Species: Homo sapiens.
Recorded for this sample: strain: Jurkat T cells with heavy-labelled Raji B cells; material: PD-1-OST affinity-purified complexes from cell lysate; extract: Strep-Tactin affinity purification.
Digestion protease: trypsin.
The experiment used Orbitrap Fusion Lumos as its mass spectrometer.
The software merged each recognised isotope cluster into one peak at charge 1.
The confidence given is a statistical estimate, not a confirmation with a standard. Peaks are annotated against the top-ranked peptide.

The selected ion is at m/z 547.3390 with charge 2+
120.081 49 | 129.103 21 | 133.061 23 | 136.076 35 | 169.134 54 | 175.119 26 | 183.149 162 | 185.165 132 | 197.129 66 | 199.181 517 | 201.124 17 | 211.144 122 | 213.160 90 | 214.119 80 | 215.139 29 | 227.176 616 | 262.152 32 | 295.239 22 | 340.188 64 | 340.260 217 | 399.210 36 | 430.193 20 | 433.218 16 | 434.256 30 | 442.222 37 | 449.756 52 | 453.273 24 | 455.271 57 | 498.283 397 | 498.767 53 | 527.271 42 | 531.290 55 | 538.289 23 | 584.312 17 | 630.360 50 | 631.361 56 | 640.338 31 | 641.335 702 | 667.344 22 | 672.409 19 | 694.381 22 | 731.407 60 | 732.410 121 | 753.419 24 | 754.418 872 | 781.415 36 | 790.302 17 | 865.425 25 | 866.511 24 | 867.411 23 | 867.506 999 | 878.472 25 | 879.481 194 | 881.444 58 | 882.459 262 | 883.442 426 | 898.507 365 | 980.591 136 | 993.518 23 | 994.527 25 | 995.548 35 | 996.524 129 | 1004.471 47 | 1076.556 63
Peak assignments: 199.181 a2 | 214.119 int(GVG) | 227.176 b2 | 340.260 b3 | 434.256 y9(2+) | 455.271 y5 | 584.312 y6 | 641.335 y7 | 754.418 y8 | 867.506 y9 | 980.591 y10
Peptide call: ILIIGESGVGK[+8.0142]
Estimated confidence: 99%
Formula: C43[13C]6H88N10[15N]2O15 | Theoretical neutral mass: 1092.6634 Da | Explained intensity: 52% | Cleavages seen: 6 of 10 | Taxon: Homo sapiens | Neutral mass: 1092.663 Da | Residues whose order the peaks leave open: S7-K11